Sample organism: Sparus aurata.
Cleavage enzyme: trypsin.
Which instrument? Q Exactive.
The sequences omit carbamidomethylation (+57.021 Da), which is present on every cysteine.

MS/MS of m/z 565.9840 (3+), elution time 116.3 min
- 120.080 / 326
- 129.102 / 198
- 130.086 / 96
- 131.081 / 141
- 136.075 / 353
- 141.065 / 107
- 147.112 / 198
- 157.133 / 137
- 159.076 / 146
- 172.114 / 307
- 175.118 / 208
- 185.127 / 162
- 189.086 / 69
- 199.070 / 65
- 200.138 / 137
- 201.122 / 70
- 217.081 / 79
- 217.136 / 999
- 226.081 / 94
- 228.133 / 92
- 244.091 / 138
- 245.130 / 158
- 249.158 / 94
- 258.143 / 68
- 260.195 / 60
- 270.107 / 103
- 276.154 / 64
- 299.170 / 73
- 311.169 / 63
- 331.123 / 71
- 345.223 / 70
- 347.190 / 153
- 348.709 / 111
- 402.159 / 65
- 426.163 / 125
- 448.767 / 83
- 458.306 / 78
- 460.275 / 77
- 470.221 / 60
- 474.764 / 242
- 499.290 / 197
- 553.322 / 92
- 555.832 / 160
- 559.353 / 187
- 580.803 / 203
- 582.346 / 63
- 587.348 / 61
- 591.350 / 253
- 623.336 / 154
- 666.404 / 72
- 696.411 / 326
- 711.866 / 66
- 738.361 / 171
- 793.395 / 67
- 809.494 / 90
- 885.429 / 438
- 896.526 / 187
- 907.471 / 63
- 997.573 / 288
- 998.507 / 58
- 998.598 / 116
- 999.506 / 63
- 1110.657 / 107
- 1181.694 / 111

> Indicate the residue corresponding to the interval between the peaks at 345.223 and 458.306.
The gap amounts to 113.083; the matching residue is leucine or isoleucine (L/I) at residue mass 113.084.

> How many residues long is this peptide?
16 amino acid residues.

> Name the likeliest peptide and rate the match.
ASENIALTSLHTLGLR
Confidence: secure
Next best: n/a

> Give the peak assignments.
175.118 [y1 +R] | 345.223 [y3 +GL] | 458.306 [y4 +L] | 559.353 [y5 +T] | 696.411 [y6 +H] | 348.709 [y6++] | 809.494 [y7 +L] | 896.526 [y8 +S] | 448.767 [y8++] | 997.573 [y9 +T] | 499.290 [y9++] | 1110.657 [y10 +L] | 555.832 [y10++] | 1181.694 [y11 +A] | 591.350 [y11++] | 159.076 [b2 +AS] | 402.159 [b4 +EN] | 582.346 [y11-H2O++] | 141.065 [b2-H2O] | 270.107 [b3-H2O] | 131.081 [a2] | 299.170 [NIA internal] | 331.123 [SEN internal]
Apparently also in the isolation window: MLFDYLAEK, charge 2, m/z 565.28; its peaks: 147.112 [y1] | 245.130 [b2] | 276.154 [y2] | 347.190 [y3] | 460.275 [y4] | 623.336 [y5] | 738.361 [y6] | 885.429 [y7]